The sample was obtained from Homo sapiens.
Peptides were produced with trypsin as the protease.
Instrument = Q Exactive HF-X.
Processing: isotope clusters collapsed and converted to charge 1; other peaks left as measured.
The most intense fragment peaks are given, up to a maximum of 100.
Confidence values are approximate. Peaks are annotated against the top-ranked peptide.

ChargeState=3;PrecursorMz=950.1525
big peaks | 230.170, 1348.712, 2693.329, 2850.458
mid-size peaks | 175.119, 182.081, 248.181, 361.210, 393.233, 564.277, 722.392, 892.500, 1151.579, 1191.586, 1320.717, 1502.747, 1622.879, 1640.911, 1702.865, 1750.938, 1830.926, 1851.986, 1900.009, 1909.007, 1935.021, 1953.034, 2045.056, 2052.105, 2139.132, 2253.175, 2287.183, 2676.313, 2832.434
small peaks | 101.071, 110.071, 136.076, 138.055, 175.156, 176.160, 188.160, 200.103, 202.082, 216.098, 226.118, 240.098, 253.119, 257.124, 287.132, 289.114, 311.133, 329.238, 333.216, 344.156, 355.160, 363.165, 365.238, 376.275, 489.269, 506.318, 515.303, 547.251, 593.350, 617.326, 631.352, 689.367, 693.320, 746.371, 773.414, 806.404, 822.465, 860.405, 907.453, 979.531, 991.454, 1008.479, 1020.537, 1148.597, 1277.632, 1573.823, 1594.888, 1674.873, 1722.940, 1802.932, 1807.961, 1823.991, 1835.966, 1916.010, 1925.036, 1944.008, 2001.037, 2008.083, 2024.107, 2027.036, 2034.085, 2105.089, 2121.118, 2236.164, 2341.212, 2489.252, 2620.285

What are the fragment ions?
y1	182.081
y2	253.119
b1	393.233
b2	506.318
b3	593.350
b4	722.392
b6	892.500
b7	979.531
b9	1151.579
b11	1622.879
b12	1750.938
b13	1851.986
b14	1953.034
b15	2052.105
b16	2139.132
b17	2253.175
y3-18	363.165
b14-18	1935.021
b15-18	2034.085
b16-18	2121.118
b17-17	2236.164
a1	365.238
a11	1594.888
a12	1722.940
a13	1823.991
a14	1925.036
a15	2024.107
int. ASG	216.098
int. SNS	289.114
int. SQQ	344.156
imm. Q	101.071
imm. Y	136.076
whole tag	230.170

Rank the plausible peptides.
1. [+229.1629]-YLSEVASGDNK[+229.1629]QTTVSNSQQAY (confident)

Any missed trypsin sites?
1; cleavage was missed after K11.

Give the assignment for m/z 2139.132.
m/z 2139.132 = b16; the first 16 residues (YLSEVASGDNKQTTVS), charge 1+.